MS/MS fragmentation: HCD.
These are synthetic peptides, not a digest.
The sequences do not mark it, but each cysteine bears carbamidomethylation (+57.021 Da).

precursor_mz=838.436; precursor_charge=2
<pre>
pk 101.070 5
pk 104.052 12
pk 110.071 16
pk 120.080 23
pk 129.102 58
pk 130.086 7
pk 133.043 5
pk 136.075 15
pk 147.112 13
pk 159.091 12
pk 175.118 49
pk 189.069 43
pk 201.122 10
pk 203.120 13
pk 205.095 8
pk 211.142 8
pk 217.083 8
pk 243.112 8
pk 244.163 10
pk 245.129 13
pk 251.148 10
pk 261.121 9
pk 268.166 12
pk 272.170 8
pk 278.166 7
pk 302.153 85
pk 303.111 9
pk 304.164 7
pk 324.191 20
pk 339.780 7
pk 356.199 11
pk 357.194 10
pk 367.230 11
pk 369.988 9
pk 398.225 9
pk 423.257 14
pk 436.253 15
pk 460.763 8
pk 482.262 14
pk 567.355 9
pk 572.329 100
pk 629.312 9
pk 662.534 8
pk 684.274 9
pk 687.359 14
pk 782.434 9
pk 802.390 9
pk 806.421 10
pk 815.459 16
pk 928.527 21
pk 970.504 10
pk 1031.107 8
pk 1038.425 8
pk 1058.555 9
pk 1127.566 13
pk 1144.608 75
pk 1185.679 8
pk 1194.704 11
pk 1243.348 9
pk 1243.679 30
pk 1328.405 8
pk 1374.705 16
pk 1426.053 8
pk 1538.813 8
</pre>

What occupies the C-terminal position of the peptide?
Arginine, symbol R.

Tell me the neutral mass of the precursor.
1674.857 Da, i.e. (m/z − 1.00728) × 2.

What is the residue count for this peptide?
14 residues in total.

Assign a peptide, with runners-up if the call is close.
MGLMVSELKDHFLR [confident]

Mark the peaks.
572.33 y4
302.15 b3
1144.61 y9
175.12 y1
189.07 b2
1243.68 y10
120.08 immonium F
928.53 y7
110.07 immonium H
1374.71 y11
687.36 y5
245.13 internal-LM
104.05 immonium M
217.08 internal-SE

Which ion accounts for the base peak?
Assignment for m/z 572.329: y4, i.e. the last 4 residues (HFLR), charge 1+.

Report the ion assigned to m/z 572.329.
The ion observed at m/z 572.329 is y4. It represents the last 4 residues (HFLR), charge 1+.